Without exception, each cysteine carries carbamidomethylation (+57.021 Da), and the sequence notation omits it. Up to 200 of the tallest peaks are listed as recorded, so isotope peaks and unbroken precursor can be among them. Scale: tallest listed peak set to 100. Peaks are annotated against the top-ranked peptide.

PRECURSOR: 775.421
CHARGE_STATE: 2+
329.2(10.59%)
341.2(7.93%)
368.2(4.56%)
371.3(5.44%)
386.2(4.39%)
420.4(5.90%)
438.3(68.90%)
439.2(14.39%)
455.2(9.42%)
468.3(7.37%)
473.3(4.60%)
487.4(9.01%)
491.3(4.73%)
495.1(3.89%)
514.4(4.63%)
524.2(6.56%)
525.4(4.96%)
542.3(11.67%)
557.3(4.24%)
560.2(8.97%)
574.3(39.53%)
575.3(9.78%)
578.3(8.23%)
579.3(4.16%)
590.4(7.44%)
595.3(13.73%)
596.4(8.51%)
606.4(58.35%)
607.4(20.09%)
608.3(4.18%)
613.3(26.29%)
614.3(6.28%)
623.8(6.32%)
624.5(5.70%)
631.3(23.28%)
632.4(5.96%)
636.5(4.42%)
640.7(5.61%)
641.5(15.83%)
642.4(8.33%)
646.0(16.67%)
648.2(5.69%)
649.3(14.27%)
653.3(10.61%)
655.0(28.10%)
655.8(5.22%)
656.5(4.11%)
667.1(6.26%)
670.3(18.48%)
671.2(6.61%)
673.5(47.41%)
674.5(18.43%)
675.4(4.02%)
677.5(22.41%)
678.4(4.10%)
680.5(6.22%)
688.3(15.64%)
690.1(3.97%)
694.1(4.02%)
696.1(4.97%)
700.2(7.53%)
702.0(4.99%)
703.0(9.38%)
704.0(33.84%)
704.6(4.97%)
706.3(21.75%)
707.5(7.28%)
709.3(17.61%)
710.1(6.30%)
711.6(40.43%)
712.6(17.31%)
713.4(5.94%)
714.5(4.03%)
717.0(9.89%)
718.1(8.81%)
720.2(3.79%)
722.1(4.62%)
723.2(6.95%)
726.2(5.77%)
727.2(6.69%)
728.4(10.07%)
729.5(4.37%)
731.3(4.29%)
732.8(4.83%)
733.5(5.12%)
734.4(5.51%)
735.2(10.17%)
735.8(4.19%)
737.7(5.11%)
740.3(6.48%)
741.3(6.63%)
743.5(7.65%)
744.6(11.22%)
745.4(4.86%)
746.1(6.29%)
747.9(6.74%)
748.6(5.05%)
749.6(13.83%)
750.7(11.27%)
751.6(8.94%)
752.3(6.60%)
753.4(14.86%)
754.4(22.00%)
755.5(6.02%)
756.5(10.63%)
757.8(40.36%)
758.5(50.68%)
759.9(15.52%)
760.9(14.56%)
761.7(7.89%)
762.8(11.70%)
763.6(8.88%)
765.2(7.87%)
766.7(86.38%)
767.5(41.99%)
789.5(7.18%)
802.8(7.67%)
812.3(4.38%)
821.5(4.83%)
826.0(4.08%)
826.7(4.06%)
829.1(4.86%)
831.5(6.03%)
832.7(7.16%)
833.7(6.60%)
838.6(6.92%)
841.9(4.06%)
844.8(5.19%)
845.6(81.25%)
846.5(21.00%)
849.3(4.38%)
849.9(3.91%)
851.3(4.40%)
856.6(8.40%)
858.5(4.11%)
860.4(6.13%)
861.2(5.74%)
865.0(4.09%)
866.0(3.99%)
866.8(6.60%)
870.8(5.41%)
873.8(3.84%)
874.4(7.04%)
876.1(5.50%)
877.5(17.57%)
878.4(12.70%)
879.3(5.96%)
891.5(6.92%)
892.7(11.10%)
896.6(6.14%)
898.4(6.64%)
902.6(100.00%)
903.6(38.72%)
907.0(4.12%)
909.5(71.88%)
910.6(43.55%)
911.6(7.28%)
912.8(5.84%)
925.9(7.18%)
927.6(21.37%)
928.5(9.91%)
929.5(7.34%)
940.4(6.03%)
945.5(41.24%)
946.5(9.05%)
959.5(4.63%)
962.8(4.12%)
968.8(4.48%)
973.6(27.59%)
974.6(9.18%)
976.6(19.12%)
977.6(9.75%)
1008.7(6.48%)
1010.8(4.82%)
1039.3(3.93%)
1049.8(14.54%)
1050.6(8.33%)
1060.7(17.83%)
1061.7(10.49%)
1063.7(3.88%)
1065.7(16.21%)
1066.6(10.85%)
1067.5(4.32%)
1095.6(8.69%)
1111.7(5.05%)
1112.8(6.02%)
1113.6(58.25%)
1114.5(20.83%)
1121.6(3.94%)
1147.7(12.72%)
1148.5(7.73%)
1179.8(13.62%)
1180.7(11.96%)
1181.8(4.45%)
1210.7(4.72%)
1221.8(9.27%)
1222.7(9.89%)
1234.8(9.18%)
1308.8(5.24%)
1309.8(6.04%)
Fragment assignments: 766.7 [parent-H2O++], 909.5 [y9], 673.5 [y7], 910.6 [y9 13C], 711.6 [y14++], 574.3 [y6], 655.0 [y13++], 976.6 [b9], 674.5 [y7 13C], 877.5 [b8], 1065.7 [y11], 641.5 [b6], 1179.8 [y12], 878.4 [b8 13C], 1180.7 [y12 13C], 542.3 [b5], 1066.6 [y11 13C], 329.2 [y3], 575.3 [y6 13C], 977.6 [b9 13C], 1221.8 [b12], 487.4 [y5], 642.4 [b6 13C], 468.3 [b4-NH3], 371.3 [b3], 514.4 [a5], 1063.7 [b10]
Hits: {"KLENGVHVVSGTPGR": "99%"}
Mods: none | Molecular formula: C66H112N22O21 | Calculated mass: 1548.8372 Da | Share of listed intensity explained: 23% | Cleavages seen: 10 of 14 | Protein match: RNA helicase (CHLRE_03g199647v5, A0A2K3DZM1) | Taxon: Chlamydomonas reinhardtii | Order taken from the database: H7-V8, G11-T12, P13-R15

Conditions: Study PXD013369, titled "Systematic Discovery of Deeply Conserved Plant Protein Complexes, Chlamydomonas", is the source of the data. The sample under study is from Chlamydomonas reinhardtii. Conditions of this sample: run type: fraction series; strain: UTEX 2337 (cell wall-less); material: whole cells; extract: nuclear extract (CelLytic PN kit); method: size exclusion fractionation (BioSep-SEC-s4000), Orbitrap Fusion; fraction: 34. The peptides come from proteins digested with trypsin. Fragment m/z values are accurate only to about 0.5.